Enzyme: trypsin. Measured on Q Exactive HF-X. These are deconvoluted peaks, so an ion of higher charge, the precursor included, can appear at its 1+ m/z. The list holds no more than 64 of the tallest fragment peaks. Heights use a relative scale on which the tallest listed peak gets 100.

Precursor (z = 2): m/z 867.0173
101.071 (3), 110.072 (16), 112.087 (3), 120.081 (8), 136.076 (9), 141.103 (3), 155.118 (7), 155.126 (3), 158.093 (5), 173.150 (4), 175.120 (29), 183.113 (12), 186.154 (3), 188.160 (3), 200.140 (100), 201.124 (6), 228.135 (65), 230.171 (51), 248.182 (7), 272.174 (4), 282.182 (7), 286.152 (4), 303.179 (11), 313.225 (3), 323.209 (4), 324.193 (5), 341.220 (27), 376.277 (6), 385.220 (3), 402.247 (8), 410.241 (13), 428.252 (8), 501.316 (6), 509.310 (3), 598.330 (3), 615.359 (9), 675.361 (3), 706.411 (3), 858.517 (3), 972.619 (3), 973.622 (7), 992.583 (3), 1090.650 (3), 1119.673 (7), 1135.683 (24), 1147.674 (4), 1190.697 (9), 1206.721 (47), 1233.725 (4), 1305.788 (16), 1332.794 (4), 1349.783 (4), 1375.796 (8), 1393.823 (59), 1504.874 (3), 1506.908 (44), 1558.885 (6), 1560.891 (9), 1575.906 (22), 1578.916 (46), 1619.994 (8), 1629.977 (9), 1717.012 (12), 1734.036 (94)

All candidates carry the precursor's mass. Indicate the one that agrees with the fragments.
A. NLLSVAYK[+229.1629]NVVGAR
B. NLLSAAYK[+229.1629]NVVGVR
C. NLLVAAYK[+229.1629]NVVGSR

Chosen: A (NLLSVAYK[+229.1629]NVVGAR).

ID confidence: 99%
What each peak is: 175.120 -> y1 | 303.179 -> y3 | 402.247 -> y4 | 501.316 -> y5 | 615.359 -> y6 | 972.619 -> y7 | 1135.683 -> y8 | 1206.721 -> y9 | 1305.788 -> y10 | 228.135 -> b2 | 341.220 -> b3 | 428.252 -> b4 | 158.093 -> y1-NH3 | 286.152 -> y3-NH3 | 385.220 -> y4-NH3 | 598.330 -> y6-NH3 | 1375.796 -> y11-NH3 | 323.209 -> b3-H2O | 324.193 -> b3-NH3 | 410.241 -> b4-H2O | 509.310 -> b5-H2O | 200.140 -> a2 | 313.225 -> a3 | 183.113 -> int LS-H2O | 201.124 -> int LS | 706.411 -> int AYK[+229.1629]N | 112.087 -> imm(R-NH3) | 136.076 -> imm(Y) | 230.171 -> intact tag